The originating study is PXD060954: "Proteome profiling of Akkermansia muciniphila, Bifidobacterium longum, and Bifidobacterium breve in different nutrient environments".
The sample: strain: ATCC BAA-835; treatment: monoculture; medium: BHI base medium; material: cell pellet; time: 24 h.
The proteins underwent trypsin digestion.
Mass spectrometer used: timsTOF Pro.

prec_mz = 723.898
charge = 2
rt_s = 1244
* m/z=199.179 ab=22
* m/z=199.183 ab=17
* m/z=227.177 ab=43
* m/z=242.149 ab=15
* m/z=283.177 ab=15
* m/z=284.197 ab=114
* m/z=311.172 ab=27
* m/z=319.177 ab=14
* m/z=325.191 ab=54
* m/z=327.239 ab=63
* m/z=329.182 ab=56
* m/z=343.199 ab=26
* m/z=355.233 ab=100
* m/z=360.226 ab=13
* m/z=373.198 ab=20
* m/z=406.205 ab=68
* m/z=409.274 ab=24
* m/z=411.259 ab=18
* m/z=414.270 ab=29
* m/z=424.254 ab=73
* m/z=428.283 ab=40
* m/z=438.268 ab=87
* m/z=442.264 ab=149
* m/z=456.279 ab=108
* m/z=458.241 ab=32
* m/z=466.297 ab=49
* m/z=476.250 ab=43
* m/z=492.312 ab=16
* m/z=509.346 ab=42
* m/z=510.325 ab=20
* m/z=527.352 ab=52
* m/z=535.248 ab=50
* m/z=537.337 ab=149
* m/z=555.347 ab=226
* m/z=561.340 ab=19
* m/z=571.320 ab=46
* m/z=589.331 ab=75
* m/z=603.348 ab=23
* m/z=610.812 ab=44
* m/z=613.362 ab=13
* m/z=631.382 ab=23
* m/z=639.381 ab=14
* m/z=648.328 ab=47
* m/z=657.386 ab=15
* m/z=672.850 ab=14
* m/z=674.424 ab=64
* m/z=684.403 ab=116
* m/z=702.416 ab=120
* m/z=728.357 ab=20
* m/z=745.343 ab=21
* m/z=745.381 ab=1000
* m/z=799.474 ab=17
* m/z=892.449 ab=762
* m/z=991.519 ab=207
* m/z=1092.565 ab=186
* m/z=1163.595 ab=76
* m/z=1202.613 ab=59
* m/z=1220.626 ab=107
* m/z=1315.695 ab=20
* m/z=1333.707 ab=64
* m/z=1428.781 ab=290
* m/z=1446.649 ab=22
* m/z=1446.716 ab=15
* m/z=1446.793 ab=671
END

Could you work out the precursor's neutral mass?
Taking the proton mass 1.00728 off the m/z and then multiplying by 2 gives 1445.781 Da.

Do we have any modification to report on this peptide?
No, there is none to report.

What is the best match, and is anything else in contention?
LLGATVFPIESGSR
Probability correct: 0.99
Runners-up: nothing close

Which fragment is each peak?
a2 at 199.179, b2 at 227.177, int. LGA at 242.149, b3 at 284.197, y3 at 319.177, a4 at 327.239, int. GATV at 329.182, int. LGAT at 343.199, b4 at 355.233, y7^2+ at 373.198, y4 at 406.205, a5 at 428.283, b5-18 at 438.268, b5 at 456.279, a6 at 527.352, y5 at 535.248, b6-18 at 537.337, b6 at 555.347, y12^2+ at 610.812, y6 at 648.328, a7 at 674.424, b7-18 at 684.403, b7 at 702.416, y7-17 at 728.357, y7 at 745.381, b8 at 799.474, y8 at 892.449, y9 at 991.519, y10 at 1092.565, y11 at 1163.595, y12-18 at 1202.613, y12 at 1220.626, y13-18 at 1315.695, y13 at 1333.707, p at 1446.793

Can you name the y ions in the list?
y3, y4, y5, y6, y7, y8, y9, y10, y11, y12 and y13.

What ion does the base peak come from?
Peak at m/z 745.381, assigned y7: the last 7 residues (PIESGSR), charge 1+.

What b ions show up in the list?
b2, b3, b4, b5, b6, b7 and b8.

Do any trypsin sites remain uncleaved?
Zero missed sites.